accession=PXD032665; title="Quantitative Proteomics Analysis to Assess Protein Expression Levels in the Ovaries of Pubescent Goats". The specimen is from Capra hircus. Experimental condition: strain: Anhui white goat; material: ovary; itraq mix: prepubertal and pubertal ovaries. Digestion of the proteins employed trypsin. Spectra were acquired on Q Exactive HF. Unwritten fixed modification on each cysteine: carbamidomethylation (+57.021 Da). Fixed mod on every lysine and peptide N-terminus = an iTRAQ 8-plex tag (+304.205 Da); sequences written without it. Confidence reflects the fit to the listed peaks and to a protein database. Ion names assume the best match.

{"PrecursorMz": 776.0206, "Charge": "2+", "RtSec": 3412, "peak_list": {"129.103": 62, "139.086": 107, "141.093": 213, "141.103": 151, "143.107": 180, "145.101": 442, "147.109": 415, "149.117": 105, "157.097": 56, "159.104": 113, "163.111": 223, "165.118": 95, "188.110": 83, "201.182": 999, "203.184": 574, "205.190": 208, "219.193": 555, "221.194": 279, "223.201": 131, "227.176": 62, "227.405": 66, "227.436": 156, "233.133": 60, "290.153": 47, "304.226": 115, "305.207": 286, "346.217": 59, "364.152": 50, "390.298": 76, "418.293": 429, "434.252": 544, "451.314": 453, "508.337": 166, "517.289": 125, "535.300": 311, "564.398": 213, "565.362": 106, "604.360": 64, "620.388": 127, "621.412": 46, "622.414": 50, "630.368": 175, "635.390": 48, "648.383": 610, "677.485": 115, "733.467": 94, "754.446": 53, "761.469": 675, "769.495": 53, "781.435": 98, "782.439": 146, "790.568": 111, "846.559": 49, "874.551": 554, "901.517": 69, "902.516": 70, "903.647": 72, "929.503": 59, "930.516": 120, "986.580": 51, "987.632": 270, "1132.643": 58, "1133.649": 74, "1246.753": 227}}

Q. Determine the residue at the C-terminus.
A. That is lysine (K).

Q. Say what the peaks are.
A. 451.314 [y(1)], 564.398 [y(2)], 677.485 [y(3)], 790.568 [y(4)], 903.647 [y(5)], 434.252 [b(1)], 535.300 [b(2)], 648.383 [b(3)], 761.469 [b(4)], 874.551 [b(5)], 987.632 [b(6)], 517.289 [b(2)-H2O], 630.368 [b(3)-H2O], 620.388 [a(3)], 733.467 [a(4)], 846.559 [a(5)]

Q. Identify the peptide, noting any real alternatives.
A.
1. ETLILLLK (0.99)